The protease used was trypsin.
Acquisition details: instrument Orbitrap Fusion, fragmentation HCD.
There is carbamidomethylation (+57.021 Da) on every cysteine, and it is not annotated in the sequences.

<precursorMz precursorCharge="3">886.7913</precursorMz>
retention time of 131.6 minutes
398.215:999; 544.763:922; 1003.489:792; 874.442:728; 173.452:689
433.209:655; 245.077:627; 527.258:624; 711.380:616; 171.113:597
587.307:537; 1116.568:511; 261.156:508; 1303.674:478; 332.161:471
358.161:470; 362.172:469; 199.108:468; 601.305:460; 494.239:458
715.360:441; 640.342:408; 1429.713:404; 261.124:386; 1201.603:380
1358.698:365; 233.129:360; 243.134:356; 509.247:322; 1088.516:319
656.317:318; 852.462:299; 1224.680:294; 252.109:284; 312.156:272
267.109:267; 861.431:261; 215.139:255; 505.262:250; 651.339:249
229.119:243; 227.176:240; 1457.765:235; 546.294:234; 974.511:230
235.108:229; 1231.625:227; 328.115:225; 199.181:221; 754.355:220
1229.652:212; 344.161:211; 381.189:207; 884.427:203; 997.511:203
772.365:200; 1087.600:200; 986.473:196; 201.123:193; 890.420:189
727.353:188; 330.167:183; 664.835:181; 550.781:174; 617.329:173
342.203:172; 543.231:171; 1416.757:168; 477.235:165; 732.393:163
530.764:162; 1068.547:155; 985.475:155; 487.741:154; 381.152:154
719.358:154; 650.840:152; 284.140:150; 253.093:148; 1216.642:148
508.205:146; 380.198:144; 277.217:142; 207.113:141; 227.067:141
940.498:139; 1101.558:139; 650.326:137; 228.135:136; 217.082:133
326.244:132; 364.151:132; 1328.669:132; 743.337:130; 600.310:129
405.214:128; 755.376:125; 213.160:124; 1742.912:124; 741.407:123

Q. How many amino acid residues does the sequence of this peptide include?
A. Length: 23 residues.

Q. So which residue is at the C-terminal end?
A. K = lysine.

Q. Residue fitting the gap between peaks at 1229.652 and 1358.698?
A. Gap of 129.046 observed, consistent with residue mass 129.043 for glutamate (E).

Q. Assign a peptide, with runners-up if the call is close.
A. TPYAIAYHGNIVEILEYAIEHNK
Match confidence: 99%
Could also be: -

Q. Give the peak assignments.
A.
ion	m/z
y_3	398.215
b_10++	544.763
y_8	1003.489
y_7	874.442
b_4	433.209
y_4	527.258
y_6	711.380
a_2	171.113
y_9	1116.568
y_2	261.156
int PYA	332.161
b_3	362.172
b_2	199.108
b_11++	601.305
int IEHN	494.239
b_13++	715.360
y_5	640.342
b_13	1429.713
int PY	261.124
b_11	1201.603
y_11	1358.698
int PY-CO	233.129
int EI	243.134
y_4-H2O	509.247
b_10	1088.516
int HN	252.109
int EH	267.109
int EI-CO	215.139
int VE	229.119
int IL	227.176
y_12	1457.765
b_5	546.294
int YA	235.108
int IL-CO	199.181
y_10	1229.652
b_3-H2O	344.161
y_3-NH3	381.189
int VE-CO	201.123
b_6	617.329
int IVE	342.203
int LEYA	477.235
y_8-H2O	985.475
b_9++	487.741
int EHN	381.152
b_12++	650.840
int YA-CO	207.113
int NI	228.135
int EYA	364.151
a_4	405.214
int IV	213.160